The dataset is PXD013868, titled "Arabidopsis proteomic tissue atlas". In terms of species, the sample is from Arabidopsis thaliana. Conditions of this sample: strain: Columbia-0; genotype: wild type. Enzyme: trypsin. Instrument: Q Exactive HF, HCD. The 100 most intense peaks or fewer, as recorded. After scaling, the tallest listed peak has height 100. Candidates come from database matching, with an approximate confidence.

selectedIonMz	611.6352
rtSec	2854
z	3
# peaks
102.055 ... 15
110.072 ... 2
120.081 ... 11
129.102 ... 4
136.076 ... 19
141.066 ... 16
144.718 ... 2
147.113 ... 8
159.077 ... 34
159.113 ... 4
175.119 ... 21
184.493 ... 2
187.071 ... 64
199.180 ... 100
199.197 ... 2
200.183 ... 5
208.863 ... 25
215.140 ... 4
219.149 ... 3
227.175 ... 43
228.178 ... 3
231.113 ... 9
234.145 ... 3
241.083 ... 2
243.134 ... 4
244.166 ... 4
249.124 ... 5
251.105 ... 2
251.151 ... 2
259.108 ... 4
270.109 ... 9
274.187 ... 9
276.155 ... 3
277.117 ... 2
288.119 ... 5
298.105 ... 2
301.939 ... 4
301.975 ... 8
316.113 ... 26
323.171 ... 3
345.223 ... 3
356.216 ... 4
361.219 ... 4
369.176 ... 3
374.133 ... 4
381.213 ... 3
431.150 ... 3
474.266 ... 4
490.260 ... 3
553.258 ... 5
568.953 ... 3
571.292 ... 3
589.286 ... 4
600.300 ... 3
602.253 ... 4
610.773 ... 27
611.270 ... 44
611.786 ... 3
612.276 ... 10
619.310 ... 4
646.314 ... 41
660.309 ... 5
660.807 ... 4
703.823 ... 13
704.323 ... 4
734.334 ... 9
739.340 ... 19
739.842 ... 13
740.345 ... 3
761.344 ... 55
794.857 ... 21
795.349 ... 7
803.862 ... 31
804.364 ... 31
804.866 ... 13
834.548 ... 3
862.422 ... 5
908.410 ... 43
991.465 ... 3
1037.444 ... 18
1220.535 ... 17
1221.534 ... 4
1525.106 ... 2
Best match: LLEASVN(deam)NEKDEESVR, very likely
Theoretical neutral mass: 1831.8800 Da
Precursor error: +2.1 ppm
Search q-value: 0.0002
Precursor neutral mass: 1831.884 Da
Stretches of unproven order: none
Peak assignments:
* 199.180 = a2
* 227.175 = b2
* 804.364 = y14^2+i
* 803.862 = y14^2
* 175.119 = y1
* 794.857 = y14-H2O^2
* 739.340 = y13^2
* 1220.535 = y10
* 102.055 = E immonium
* 703.823 = y12^2
* 804.866 = y14^2+2i
* 739.842 = y13^2+i
* 274.187 = y2
* 270.109 = int EAS-H2O
* 734.334 = y6
* 795.349 = y14-NH3^2
* 862.422 = y7
* 288.119 = int EAS
* 660.309 = y11^2
* 200.183 = a2+i
* 553.258 = y9^2
* 1221.534 = y10+i
* 361.219 = y3
* 660.807 = y11^2+i
* 356.216 = b3
* 704.323 = y12^2+i
* 619.310 = y5
* 602.253 = y10-NH3^2
* 490.260 = y4
* 740.345 = y13^2+2i
* 991.465 = y8
* 228.178 = b2+i